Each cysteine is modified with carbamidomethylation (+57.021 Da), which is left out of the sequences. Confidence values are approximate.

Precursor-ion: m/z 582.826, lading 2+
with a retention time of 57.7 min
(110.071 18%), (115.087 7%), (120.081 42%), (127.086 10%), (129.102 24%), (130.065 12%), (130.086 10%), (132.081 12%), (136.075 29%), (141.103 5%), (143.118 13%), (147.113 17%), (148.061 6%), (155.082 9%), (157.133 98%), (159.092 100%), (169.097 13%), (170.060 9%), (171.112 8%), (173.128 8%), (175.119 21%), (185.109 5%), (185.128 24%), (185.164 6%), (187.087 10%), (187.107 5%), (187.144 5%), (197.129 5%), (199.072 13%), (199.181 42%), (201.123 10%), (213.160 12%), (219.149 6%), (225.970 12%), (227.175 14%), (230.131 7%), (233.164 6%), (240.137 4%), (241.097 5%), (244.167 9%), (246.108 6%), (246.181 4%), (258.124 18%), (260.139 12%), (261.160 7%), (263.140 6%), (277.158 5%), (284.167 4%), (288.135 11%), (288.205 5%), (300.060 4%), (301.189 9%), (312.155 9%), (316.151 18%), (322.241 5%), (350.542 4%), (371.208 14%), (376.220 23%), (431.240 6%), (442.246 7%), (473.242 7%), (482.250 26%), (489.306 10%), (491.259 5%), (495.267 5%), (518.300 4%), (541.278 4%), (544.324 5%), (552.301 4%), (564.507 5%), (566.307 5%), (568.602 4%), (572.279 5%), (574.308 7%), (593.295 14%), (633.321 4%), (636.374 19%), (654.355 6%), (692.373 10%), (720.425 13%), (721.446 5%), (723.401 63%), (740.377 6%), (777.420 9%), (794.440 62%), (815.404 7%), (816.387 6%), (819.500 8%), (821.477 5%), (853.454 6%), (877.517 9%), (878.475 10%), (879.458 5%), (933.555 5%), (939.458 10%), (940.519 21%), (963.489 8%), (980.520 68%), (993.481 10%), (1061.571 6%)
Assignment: AIWASFLTQK (0.99)
Intensity explained: 50%
Backbone bonds with an ion: 7 of 9
Observed mass: 1163.637 Da
Fragment assignments:
- y1, 147.113
- y3, 376.220
- y4, 489.306
- y5, 636.374
- y6, 723.401
- y7, 794.440
- y8, 980.520
- b2, 185.128
- b3, 371.208
- b4, 442.246
- y1-H2O, 129.102
- y1-NH3, 130.086
- y7-NH3, 777.420
- y8-NH3, 963.489
- y8-NH3^2, 482.250
- a2, 157.133
- precursor-NH3^2, 574.308
- internal-WA-CO, 230.131
- internal-FL-CO, 233.164
- internal-WA, 258.124
- internal-FL, 261.160
- F immonium, 120.081
- W immonium, 159.092

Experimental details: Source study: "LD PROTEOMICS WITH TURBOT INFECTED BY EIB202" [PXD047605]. Sample origin: Scophthalmus maximus. Sample details: material: liver lipid droplets; time: 48 hours post-injection; treatment: PBS injection (control). The proteins were cleaved with trypsin. Data were collected with HCD fragmentation on Q Exactive HF.